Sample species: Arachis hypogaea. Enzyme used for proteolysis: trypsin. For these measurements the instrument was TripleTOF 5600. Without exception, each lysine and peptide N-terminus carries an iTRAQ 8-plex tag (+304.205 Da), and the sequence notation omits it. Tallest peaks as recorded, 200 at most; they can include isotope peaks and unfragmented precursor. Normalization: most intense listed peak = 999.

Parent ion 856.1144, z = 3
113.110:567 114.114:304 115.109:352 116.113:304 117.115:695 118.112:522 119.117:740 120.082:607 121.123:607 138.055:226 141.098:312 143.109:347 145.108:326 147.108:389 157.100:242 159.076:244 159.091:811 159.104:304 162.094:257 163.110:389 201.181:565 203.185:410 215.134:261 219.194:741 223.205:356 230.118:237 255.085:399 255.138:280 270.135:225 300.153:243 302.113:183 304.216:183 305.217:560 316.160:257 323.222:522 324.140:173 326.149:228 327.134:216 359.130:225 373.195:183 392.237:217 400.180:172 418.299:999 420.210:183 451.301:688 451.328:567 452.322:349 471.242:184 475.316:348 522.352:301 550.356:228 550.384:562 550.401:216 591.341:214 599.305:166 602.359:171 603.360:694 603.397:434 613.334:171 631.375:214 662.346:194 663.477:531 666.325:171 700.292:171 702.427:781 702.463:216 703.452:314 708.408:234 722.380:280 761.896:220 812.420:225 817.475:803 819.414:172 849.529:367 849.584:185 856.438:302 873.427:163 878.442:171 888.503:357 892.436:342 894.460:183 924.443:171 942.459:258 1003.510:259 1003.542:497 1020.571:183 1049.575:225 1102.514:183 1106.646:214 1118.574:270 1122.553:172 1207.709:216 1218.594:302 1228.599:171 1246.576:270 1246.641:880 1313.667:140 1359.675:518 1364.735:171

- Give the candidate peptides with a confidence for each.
  LGQVDADDQLTGAEWLVK
Probability: 99%

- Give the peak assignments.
  451.328 (y1), 550.384 (y2), 663.477 (y3), 1106.646 (y7), 1207.709 (y8), 418.299 (b1), 475.316 (b2), 702.463 (b4), 817.475 (b5), 888.503 (b6), 1003.542 (b7), 1118.574 (b8), 1246.641 (b9), 1228.599 (b9-H2O), 159.091 (immonium W), 113.110 (tag reporter), 114.114 (tag reporter), 115.109 (tag reporter), 116.113 (tag reporter), 117.115 (tag reporter), 118.112 (tag reporter), 119.117 (tag reporter)

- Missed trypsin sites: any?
  No.

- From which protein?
  Dipeptidyl peptidase (Ahy_A08g038010, A0A445BSD1), residues 635 to 652 (shared; other genes: 1).